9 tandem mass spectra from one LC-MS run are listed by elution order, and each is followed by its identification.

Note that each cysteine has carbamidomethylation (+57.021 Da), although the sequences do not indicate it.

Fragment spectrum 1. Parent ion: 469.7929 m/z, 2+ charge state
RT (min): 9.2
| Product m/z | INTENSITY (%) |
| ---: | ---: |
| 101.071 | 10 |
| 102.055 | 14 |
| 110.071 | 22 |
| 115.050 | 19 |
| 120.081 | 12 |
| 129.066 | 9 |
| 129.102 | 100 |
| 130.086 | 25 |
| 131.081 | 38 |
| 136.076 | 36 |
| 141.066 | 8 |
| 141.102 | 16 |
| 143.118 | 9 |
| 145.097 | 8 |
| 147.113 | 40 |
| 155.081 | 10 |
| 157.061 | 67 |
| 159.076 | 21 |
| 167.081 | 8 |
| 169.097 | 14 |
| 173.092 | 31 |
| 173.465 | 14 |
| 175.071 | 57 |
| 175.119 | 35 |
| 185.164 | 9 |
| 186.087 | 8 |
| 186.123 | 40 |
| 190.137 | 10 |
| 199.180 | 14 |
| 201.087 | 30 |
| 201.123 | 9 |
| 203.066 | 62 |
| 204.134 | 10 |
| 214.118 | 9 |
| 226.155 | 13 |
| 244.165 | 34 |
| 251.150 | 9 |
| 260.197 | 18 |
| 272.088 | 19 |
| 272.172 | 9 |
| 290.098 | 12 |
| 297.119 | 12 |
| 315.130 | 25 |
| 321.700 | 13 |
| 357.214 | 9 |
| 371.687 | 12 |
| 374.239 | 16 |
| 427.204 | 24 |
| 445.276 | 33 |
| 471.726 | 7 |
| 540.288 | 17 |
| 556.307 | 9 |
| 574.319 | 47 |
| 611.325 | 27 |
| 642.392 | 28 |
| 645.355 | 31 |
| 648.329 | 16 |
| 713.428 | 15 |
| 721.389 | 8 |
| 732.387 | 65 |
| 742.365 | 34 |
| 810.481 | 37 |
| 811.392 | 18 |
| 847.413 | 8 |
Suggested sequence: KPAPITGVR
Certainty: 90%
Precursor mass error: +0.4 ppm; Residues the ladder does not order: P4-V8
Ion assignments: {"175.119": "y1", "226.155": "b2", "321.700": "y6++", "357.214": "y7++", "642.392": "y6", "713.428": "y7", "810.481": "y8"}

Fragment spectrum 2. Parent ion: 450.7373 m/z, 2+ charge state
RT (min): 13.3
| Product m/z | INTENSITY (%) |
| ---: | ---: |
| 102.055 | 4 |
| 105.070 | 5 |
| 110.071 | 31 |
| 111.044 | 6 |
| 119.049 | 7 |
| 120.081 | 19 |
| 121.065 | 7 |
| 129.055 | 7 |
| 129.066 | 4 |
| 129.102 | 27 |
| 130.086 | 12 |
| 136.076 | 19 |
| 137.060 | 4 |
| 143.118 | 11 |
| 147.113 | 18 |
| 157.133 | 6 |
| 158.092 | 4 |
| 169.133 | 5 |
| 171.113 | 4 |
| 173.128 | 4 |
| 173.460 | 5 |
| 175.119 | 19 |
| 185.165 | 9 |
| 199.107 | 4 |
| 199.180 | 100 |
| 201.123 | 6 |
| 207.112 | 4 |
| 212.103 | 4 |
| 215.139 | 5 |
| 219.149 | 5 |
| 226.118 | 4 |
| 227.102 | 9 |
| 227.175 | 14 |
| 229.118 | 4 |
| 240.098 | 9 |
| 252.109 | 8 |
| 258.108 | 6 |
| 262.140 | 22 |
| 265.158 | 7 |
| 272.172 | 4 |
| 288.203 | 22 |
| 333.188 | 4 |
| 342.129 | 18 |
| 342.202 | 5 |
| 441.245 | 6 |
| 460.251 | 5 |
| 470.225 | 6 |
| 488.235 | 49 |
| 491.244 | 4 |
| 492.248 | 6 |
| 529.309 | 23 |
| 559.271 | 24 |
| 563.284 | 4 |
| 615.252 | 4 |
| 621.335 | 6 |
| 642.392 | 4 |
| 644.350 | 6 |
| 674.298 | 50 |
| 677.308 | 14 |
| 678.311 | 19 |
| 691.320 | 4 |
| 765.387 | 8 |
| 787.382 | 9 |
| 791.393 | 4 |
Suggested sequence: LIDAPEDK
Certainty: 99%
Precursor mass error: +0.0 ppm; Residues the ladder does not order: P5-E6
Ion assignments: {"102.055": "imm E", "129.102": "y1-H2O", "130.086": "y1-NH3", "147.113": "y1", "199.107": "int PE-CO", "199.180": "a2", "201.123": "int ID-CO", "227.102": "int PE", "227.175": "b2", "229.118": "int ID", "262.140": "y2", "342.129": "int PED", "342.202": "b3", "470.225": "y4-H2O", "488.235": "y4", "559.271": "y5", "674.298": "y6", "787.382": "y7"}

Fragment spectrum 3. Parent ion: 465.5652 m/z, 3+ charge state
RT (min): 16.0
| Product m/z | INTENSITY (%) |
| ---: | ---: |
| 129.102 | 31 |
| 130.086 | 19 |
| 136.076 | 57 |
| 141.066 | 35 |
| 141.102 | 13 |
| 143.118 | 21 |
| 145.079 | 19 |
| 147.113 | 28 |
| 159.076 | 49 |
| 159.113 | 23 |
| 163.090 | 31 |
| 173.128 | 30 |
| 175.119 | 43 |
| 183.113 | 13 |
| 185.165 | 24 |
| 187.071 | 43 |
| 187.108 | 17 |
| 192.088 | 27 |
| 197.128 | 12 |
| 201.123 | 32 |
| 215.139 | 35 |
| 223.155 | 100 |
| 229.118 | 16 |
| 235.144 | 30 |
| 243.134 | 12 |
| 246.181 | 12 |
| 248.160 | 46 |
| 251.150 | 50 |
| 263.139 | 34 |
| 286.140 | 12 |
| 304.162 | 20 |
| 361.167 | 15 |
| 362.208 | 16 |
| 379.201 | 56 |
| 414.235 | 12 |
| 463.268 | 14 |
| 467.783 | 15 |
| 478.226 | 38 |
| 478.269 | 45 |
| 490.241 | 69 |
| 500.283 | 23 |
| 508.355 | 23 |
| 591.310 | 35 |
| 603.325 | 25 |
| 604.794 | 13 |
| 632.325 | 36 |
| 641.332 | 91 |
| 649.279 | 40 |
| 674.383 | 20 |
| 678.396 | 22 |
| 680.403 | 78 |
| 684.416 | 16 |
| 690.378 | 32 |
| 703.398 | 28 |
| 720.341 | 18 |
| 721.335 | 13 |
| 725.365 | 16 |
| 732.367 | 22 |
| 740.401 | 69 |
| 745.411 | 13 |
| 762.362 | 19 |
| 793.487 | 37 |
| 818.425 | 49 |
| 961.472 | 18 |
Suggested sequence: APQHTQEIWER
Certainty: 90%
Precursor mass error: -0.1 ppm; Residues the ladder does not order: A1-H4, T5-Q6
Ion assignments: {"141.102": "a2", "175.119": "y1", "304.162": "y2", "490.241": "y3", "603.325": "y4", "604.794": "y9-H2O++", "732.367": "y5", "961.472": "y7"}

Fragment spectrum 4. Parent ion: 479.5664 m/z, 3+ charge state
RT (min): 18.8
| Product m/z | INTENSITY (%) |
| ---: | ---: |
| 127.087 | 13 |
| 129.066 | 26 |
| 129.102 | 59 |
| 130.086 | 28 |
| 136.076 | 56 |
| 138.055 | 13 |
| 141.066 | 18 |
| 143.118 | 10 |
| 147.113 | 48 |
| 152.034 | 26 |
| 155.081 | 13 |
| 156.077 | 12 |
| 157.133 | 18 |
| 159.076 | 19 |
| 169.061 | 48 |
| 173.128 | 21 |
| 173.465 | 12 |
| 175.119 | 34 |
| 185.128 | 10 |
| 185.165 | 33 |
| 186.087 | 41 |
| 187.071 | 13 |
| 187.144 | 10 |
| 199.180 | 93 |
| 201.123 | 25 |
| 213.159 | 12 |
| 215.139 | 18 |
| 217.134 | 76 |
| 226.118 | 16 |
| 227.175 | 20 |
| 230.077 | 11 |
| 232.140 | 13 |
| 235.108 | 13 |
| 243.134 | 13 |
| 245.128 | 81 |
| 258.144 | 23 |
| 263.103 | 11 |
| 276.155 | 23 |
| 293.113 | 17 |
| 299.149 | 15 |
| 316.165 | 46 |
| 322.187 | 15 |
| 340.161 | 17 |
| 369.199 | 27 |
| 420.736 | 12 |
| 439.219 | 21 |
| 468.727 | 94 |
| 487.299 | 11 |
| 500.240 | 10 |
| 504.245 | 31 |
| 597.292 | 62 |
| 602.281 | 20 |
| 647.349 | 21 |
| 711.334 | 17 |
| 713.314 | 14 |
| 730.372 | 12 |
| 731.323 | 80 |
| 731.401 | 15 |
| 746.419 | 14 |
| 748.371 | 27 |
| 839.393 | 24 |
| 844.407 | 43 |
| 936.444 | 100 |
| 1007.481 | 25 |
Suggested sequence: GQPFAPGANPMHGR
Certainty: 99%
Precursor mass error: -0.4 ppm; Residues the ladder does not order: G1-Q2, P3-F4, G7-A8
Ion assignments: {"169.061": "b2-NH3", "175.119": "y1", "186.087": "b2", "226.118": "int APG", "232.140": "y2", "299.149": "y5++", "316.165": "int PFA", "340.161": "int PGAN", "369.199": "y3", "468.727": "y9++", "500.240": "y4", "504.245": "y10++", "597.292": "y5", "711.334": "y6", "839.393": "y8", "936.444": "y9", "1007.481": "y10"}

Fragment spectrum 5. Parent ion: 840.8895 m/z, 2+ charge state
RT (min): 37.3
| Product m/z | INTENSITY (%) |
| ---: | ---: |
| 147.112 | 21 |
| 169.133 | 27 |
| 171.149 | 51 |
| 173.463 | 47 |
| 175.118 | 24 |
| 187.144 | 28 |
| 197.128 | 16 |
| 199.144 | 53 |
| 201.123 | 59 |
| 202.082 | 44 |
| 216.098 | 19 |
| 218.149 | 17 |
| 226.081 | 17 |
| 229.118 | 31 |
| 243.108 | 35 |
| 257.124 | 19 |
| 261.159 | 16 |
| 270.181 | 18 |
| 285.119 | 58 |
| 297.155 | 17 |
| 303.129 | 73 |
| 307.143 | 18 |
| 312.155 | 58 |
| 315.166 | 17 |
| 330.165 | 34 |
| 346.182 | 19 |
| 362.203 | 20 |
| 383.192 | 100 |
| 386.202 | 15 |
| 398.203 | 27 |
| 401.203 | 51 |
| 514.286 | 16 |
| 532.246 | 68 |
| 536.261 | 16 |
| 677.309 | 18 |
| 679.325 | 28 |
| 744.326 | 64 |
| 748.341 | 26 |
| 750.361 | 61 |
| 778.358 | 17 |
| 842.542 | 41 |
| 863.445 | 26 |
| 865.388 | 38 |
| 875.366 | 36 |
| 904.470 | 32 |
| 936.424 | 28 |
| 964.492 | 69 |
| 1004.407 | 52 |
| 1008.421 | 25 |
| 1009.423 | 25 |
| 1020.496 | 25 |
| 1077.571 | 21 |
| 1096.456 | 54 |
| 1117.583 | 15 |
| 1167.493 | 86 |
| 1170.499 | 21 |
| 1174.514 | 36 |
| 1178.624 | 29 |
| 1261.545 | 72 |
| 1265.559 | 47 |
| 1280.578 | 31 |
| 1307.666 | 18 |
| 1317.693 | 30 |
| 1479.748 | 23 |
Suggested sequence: DLTAIACASTSEENAK
Certainty: 99%
Precursor mass error: -1.7 ppm; Residues the ladder does not order: D1-L2, S11-N14
Ion assignments: {"147.112": "y1", "201.123": "a2", "218.149": "y2", "229.118": "b2", "312.155": "b3-H2O", "315.166": "y3-NH3", "330.165": "b3", "383.192": "b4-H2O", "401.203": "b4", "514.286": "b5", "677.309": "y6", "778.358": "y7", "865.388": "y8", "936.424": "y9", "1096.456": "y10", "1167.493": "y11", "1280.578": "y12"}

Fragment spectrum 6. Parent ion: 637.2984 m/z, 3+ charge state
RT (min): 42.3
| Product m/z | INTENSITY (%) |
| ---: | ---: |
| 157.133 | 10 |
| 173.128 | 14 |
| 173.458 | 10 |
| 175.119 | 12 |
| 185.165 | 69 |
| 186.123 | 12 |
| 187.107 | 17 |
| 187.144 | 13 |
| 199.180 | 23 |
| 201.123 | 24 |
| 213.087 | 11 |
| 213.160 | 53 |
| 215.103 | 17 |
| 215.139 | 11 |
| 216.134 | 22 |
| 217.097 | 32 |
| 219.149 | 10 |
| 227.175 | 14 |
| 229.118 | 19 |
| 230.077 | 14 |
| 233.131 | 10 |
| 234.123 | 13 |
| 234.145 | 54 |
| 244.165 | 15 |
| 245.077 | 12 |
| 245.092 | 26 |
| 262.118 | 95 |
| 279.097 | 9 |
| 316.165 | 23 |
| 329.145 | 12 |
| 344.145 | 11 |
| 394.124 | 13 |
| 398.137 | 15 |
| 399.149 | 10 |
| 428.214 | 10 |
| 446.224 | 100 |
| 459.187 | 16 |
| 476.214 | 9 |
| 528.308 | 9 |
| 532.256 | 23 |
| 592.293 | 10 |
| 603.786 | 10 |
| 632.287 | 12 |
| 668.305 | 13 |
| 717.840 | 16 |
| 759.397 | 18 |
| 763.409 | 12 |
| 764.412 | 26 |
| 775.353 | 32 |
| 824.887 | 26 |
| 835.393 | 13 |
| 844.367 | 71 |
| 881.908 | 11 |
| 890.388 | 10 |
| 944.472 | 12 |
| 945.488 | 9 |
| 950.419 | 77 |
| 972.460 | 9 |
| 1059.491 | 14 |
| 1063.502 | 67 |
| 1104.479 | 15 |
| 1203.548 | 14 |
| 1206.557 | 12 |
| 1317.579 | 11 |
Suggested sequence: FNVDVEFSKPDADPDSK
Certainty: 99%
Precursor mass error: -0.4 ppm; Residues the ladder does not order: P10-D11, A12-D13, P14-D15, S16-K17
Ion assignments: {"201.123": "int VE-CO", "213.087": "int PD", "215.103": "y4-NH3++", "216.134": "y2-H2O", "229.118": "int VE", "234.123": "a2", "234.145": "y2", "245.092": "b2-NH3", "262.118": "b2", "329.145": "int NVD", "344.145": "int DVE", "399.149": "int PDAD", "428.214": "y4-H2O", "446.224": "y4", "459.187": "b4-NH3", "476.214": "b4", "603.786": "y11++", "632.287": "y6", "668.305": "y12++", "717.840": "y13++", "775.353": "y14++", "824.887": "y15++", "844.367": "y8", "881.908": "y16++", "972.460": "y9", "1059.491": "y10", "1206.557": "y11"}

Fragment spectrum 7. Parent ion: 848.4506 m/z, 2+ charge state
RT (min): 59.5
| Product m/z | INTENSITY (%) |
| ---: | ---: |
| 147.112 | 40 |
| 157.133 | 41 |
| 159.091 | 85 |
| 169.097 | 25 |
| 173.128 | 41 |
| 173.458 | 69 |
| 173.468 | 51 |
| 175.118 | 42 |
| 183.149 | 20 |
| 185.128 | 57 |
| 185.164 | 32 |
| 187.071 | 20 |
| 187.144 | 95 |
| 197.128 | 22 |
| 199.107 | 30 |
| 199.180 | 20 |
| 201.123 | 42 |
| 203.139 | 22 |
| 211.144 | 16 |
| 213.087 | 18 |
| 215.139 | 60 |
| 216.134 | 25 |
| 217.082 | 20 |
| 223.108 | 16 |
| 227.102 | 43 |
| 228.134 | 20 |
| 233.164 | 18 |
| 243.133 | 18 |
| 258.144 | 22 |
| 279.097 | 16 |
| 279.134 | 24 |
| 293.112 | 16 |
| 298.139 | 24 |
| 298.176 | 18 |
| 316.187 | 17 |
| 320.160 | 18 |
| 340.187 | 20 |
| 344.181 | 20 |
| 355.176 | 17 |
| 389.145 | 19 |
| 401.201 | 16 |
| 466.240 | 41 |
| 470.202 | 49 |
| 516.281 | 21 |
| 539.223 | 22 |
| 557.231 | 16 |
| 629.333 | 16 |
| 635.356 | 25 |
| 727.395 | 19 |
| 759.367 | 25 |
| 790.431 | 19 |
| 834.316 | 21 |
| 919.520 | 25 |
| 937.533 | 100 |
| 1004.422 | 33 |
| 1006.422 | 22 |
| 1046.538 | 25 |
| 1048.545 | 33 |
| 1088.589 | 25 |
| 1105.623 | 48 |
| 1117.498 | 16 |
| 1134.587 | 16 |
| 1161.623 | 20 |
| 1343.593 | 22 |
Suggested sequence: LAESKPTPLPAWDSLA
Certainty: 90%
Precursor mass error: -0.8 ppm; Residues the ladder does not order: L1-A2, E3-S4, K5-T7, P8-L9, P10-A11, W12-S14, L15-A16
Ion assignments: {"157.133": "a2", "159.091": "imm W", "185.128": "b2", "203.139": "y2", "355.176": "int PAW", "389.145": "int WDS", "401.201": "b4", "470.202": "int PAWD", "557.231": "int PAWDS", "727.395": "b7", "759.367": "y7", "919.520": "b9-H2O", "937.533": "b9", "1088.589": "b11-NH3", "1105.623": "b11"}

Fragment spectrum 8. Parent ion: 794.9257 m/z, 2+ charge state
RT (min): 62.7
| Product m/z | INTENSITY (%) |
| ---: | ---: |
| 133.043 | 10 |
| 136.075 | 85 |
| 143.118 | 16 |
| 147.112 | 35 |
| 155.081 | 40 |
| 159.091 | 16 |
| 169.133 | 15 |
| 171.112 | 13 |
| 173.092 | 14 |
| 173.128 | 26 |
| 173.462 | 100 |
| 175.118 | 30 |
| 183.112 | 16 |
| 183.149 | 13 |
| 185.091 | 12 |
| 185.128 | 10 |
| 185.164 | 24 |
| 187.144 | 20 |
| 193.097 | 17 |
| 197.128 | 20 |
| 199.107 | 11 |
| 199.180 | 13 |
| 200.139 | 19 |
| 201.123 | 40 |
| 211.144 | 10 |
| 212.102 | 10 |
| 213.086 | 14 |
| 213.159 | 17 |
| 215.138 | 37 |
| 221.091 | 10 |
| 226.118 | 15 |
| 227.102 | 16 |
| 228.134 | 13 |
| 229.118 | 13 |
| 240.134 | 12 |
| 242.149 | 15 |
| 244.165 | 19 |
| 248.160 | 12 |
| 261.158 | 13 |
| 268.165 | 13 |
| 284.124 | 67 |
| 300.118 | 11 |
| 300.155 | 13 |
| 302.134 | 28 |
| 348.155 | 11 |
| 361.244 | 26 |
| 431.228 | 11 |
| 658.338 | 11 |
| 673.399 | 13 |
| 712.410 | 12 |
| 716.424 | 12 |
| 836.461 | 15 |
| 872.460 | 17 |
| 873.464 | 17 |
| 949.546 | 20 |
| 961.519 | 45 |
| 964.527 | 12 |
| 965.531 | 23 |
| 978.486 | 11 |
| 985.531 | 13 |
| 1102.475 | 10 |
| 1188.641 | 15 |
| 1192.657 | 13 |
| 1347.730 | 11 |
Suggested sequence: ATEVNISDLDAVITK
Certainty: 99%
Precursor mass error: +0.8 ppm; Residues the ladder does not order: A1-T2, N5-I6, S7-V12
Ion assignments: {"147.112": "y1", "155.081": "b2-H2O", "173.092": "b2", "248.160": "y2", "284.124": "b3-H2O", "300.155": "int LDA", "302.134": "b3", "361.244": "y3", "961.519": "y9", "1188.641": "y11"}

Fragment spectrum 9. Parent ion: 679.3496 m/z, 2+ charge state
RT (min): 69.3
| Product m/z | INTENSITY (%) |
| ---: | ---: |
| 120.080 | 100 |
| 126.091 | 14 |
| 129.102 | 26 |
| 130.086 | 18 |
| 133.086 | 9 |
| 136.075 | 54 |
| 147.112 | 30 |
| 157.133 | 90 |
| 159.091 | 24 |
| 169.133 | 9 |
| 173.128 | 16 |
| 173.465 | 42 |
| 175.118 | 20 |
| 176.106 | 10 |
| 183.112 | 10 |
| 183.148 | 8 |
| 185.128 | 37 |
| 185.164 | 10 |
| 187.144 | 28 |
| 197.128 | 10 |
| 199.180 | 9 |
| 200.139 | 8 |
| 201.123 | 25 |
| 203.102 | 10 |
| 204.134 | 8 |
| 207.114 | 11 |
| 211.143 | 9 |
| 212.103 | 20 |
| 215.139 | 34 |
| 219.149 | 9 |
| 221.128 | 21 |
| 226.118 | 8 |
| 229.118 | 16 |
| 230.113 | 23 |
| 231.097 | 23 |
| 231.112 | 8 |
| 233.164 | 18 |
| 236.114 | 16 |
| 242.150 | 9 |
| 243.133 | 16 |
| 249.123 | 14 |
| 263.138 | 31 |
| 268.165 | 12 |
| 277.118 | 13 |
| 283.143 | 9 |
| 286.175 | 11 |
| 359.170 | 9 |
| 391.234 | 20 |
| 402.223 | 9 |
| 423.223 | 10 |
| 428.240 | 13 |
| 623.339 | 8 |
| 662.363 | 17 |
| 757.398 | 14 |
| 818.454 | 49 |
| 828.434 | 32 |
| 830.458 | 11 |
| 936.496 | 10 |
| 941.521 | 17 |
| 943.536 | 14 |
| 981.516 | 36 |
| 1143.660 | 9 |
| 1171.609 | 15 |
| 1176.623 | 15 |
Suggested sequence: GATFYGVATALMR
Certainty: 90%
Precursor mass error: -1.0 ppm; Residues the ladder does not order: G1-T3, G6-V7, A8-M12
Ion assignments: {"120.080": "imm F", "136.075": "imm Y", "175.118": "y1", "212.103": "b3-H2O", "230.113": "b3", "268.165": "int TAL-H2O", "286.175": "int TAL", "359.170": "b4-H2O", "662.363": "y6", "818.454": "y8", "981.516": "y9"}

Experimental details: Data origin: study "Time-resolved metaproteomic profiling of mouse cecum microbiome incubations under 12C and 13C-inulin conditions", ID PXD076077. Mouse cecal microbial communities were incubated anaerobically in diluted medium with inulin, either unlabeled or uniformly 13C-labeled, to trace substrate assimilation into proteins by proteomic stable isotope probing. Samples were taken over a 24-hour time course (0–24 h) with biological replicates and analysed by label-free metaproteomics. Cleaved with trypsin. Run on Orbitrap Fusion, fragmented with HCD.